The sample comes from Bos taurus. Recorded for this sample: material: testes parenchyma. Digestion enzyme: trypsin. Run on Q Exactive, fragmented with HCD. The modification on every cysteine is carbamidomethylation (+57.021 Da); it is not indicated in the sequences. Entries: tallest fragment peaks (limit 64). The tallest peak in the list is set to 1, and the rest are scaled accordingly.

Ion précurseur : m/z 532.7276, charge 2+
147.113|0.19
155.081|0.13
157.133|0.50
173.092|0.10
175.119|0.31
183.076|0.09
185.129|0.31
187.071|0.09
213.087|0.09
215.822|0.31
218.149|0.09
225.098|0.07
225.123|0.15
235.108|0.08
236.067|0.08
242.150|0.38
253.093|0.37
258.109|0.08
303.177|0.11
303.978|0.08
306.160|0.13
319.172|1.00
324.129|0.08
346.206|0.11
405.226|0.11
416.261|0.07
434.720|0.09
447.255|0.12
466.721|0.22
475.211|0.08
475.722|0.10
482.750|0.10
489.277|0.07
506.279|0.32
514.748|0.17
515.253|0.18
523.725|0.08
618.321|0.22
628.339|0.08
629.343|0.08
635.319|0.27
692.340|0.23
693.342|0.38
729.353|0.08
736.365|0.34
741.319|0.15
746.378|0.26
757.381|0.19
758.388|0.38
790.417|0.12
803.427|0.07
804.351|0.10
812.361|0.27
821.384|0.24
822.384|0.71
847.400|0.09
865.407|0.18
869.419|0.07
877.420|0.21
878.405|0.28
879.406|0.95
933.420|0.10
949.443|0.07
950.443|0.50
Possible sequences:
1. DHAFNMSDK 90%
Molecular formula: C44H65N13O16S | Theoretical neutral mass: 1063.4393 Da | Precursor mass error: +1.3 ppm | Cleavages seen: 4 of 8 | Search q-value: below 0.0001 | From protein: Motile sperm domain containing 2 (MOSPD2, A0AAA9T770) | Residues: 524-532 | Species: Bos taurus | Observed mass: 1063.441 Da | Stretches of unproven order: F4-D8
Interpreted peaks:
y1	147.113
a2	225.098
b2	253.093
b3	324.129
y8++	475.211
p-H2O++	523.725
y6	741.319
y7	812.361
Apparently also in the isolation window: LQEEM(+15.99)LQR (2+, m/z 531.77): y1 175.119, b2 242.150, y2 303.177, y3 416.261, y5 692.340, y6 821.384, y7 949.443